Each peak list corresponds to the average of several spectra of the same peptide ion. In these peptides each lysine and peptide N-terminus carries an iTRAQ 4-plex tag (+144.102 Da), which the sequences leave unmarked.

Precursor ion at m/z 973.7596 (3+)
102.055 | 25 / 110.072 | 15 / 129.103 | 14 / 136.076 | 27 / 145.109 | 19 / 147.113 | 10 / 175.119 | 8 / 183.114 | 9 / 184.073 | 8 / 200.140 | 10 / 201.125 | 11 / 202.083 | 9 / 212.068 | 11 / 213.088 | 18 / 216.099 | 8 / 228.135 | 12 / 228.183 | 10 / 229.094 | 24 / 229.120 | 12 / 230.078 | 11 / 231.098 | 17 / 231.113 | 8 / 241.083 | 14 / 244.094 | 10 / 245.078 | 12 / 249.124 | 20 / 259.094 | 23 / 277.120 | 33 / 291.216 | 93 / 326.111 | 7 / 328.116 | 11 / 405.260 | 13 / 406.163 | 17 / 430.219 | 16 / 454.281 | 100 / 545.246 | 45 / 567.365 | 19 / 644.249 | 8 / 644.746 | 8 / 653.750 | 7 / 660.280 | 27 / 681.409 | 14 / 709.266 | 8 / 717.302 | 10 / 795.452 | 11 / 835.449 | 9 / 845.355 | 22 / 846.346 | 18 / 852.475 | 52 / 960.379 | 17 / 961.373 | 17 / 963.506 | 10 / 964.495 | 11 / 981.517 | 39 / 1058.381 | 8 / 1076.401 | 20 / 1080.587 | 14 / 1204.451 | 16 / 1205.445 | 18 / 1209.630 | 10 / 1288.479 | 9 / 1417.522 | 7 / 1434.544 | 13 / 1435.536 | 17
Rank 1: GNNDNGEDDETEFEEVEGNNIYK
Match probability: 99%
Close rivals: none in contention
Formula: C115[13C]6H179N31[15N]2O51 | Intensity explained: 80% | Backbone bonds with an ion: 15 of 22
Ion assignments:
  454.281 y2
  291.216 y1
  852.475 y6
  545.246 b4
  981.517 y7
  277.120 internal-EF
  136.076 imm(Y)
  102.055 imm(E)
  229.094 internal-NN
  259.094 internal-EE
  845.355 b7
  249.124 internal-EF-CO
  567.365 y3
  145.109 intact tag
  846.346 b7 iso1
  1205.445 b10 iso1
  213.088 internal-ET-H2O
  961.373 b8 iso1
  1435.536 b12 iso1
  231.098 internal-ET
  406.163 internal-EFE
  960.379 b8
  1204.451 b10
  430.219 b3
  1080.587 y8
  681.409 y4
  241.083 internal-EE-H2O
  1434.544 b12
  245.078 internal-ED
  228.135 internal-NI
  229.120 internal-EV
  795.452 y5
  230.078 internal-ND
  964.495 y7-NH3
  201.125 internal-EV-CO
  963.506 y7-H2O
  1209.630 y9
  200.140 internal-NI-CO
  1288.479 b11-NH3
  835.449 y6-NH3
  202.083 internal-ND-CO
  1058.381 b9-NH3
  1417.522 b12-NH3

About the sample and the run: Species sampled: Plasmodium falciparum. Ions fragmented via HCD.